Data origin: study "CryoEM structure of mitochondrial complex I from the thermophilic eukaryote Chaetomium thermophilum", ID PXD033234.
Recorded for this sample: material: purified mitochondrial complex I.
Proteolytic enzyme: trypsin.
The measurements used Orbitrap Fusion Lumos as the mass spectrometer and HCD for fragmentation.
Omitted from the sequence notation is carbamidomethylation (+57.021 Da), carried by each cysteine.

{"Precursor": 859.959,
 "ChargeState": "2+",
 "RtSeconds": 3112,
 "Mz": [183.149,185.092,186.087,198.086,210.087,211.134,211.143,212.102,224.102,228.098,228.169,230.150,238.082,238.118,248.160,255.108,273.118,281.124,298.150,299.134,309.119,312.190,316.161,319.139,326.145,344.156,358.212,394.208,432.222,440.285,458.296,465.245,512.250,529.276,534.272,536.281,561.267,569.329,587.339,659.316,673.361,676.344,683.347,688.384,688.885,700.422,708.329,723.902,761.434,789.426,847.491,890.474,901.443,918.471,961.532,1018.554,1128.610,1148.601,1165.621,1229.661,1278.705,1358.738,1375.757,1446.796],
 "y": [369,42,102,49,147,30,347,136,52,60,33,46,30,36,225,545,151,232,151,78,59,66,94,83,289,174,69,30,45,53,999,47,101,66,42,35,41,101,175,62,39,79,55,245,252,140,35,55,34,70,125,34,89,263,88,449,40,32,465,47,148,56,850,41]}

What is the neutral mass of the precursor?
1717.903 Da, obtained as 2 × (m/z − 1.00728).

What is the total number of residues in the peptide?
Length: 17 residues.

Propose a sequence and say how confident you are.
GGASAPLFGNFLEPLTK (confident, 99%)

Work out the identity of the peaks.
183.149 (internal PL-CO), 186.087 (b3), 211.143 (internal PL), 230.150 (y2-H2O), 248.160 (y2), 255.108 (b4-H2O), 273.118 (b4), 312.190 (internal PLT), 316.161 (a5), 319.139 (internal FGN), 326.145 (b5-H2O), 344.156 (b5), 358.212 (internal PLF), 432.222 (internal LFGN), 440.285 (y4-H2O), 458.296 (y4), 529.276 (internal PLFGN), 536.281 (b7-H2O), 569.329 (y5-H2O), 587.339 (y5), 676.344 (internal PLFGNF), 683.347 (b8-H2O), 688.384 (y12++), 688.885 (y12++ 13C), 700.422 (y6), 723.902 (y13++), 847.491 (y7), 961.532 (y8), 1018.554 (y9), 1148.601 (y10-NH3), 1165.621 (y10), 1278.705 (y11), 1358.738 (y12-NH3), 1375.757 (y12), 1446.796 (y13)

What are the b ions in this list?
b3, b4 and b5.

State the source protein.
Ceramide very long chain fatty acid hydroxylase (CTHT_0006950, G0RYJ8, Chaetomium thermophilum), residues 162 to 178.